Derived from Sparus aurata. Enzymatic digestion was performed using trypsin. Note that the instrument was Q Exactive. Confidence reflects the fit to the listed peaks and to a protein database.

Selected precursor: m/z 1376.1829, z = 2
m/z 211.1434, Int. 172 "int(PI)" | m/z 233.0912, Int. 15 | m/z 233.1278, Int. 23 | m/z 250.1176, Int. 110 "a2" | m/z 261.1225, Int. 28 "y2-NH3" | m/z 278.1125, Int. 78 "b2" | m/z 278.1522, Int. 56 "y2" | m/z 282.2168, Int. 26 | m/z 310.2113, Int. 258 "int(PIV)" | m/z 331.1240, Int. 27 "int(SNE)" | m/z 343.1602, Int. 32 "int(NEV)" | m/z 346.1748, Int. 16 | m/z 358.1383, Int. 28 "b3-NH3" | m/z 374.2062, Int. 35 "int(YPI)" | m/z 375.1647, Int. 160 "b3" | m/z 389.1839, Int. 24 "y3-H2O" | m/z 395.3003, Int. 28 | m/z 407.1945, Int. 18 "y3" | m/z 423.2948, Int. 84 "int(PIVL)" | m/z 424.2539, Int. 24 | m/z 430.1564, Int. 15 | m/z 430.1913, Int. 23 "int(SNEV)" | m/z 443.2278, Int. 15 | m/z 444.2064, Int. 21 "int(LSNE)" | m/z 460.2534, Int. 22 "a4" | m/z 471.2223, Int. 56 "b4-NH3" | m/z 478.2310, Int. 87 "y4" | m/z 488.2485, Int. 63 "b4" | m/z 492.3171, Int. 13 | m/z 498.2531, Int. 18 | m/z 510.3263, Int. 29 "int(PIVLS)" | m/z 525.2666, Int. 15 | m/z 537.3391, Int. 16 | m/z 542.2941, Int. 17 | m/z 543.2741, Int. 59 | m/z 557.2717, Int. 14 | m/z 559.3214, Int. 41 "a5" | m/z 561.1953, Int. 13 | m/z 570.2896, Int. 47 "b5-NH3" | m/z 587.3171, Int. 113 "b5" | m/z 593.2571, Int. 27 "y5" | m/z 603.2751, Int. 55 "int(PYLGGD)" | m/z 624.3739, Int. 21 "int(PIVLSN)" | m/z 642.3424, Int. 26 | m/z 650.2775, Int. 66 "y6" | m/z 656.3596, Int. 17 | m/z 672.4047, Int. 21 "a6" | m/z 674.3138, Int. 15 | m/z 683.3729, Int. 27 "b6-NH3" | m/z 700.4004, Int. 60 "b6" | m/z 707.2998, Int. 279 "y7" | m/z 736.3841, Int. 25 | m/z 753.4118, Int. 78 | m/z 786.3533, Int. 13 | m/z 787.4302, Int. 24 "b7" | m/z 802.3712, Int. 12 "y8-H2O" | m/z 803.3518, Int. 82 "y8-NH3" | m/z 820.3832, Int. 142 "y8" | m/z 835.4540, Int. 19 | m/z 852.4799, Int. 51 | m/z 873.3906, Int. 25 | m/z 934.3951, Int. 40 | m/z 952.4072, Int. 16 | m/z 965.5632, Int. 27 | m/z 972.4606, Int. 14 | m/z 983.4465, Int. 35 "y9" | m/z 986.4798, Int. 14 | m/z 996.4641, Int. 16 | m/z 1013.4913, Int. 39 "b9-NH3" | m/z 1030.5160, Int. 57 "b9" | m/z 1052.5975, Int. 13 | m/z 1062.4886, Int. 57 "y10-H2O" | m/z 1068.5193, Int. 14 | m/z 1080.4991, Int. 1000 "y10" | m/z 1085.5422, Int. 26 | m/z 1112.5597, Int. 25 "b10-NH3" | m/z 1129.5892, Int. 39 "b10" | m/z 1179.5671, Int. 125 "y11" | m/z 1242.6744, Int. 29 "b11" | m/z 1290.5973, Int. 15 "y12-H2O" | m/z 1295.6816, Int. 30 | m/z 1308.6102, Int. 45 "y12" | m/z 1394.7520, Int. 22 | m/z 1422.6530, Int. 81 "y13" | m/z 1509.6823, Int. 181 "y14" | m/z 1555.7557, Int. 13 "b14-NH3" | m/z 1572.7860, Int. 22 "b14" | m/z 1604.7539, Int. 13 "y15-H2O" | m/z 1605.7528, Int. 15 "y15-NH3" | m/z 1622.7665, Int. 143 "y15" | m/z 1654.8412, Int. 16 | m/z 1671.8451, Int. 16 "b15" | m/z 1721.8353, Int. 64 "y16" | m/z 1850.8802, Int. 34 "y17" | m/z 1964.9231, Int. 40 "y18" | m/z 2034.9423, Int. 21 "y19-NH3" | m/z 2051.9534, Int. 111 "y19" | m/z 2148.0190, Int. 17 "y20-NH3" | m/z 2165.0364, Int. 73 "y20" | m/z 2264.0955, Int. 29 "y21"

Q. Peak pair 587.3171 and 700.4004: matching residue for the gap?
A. The observed gap, 113.0833, agrees with the residue mass of leucine or isoleucine (L/I), 113.0841.

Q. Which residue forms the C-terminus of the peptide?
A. It is lysine (K).

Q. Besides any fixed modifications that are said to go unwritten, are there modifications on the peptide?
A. The answer is no.

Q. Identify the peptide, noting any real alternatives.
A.
  NYPIVLSNEVLSNEVPYLGGDAEMK: 99%